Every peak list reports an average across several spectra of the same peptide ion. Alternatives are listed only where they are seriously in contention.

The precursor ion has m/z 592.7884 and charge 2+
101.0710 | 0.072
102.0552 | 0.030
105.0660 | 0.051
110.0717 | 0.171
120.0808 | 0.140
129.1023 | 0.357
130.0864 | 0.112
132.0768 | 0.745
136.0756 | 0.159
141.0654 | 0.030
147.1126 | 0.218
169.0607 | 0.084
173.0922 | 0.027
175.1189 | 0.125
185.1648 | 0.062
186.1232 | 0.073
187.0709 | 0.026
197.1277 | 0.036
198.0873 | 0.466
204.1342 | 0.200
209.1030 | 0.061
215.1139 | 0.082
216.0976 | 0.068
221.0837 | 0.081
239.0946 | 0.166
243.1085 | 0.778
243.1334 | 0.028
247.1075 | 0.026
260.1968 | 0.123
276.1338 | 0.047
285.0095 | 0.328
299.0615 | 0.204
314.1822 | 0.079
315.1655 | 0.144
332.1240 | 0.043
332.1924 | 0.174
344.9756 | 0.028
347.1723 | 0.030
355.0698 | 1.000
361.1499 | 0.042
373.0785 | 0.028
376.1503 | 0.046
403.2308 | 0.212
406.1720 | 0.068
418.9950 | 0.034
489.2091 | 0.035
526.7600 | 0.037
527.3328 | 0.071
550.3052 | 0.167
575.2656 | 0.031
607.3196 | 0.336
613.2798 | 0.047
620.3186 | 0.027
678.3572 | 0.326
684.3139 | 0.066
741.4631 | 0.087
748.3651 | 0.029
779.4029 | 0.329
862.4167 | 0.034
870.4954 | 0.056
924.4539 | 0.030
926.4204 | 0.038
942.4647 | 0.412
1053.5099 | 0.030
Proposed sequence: [+57.0215]-GQYTAGFAQGK
ID confidence: secure
Formula: C52H77N15O17 | Calculated mass: 1183.5622 Da | Share of listed intensity explained: 48% | Bonds covered: 8 of 10 | Protein match: Glucose-6-phosphate 1-dehydrogenase (zwf, P0AC53) | Protein positions: 286-296 | Organism: Escherichia coli | Residues whose order the peaks leave open: G1-Q2, G6-F7
Peak assignments: 243.1085 b2; 942.4647 y9; 129.1023 y1-H2O; 607.3196 y6; 779.4029 y8; 678.3572 y7; 147.1126 y1; 403.2308 y4; 204.1342 y2; 332.1924 y3; 136.0756 Y immonium; 315.1655 y3-NH3; 120.0808 F immonium; 130.0864 y1-NH3; 215.1139 a2; 314.1822 y3-H2O; 186.1232 y2-H2O; 101.0710 Q immonium; 406.1720 b3; 276.1338 internal-AGF; 526.7600 y10-H2O²⁺; 489.2091 b4-H2O; 347.1723 internal-FAQ; 924.4539 y9-H2O; 173.0922 internal-TA

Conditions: Sample: Escherichia coli. Which fragmentation method? HCD.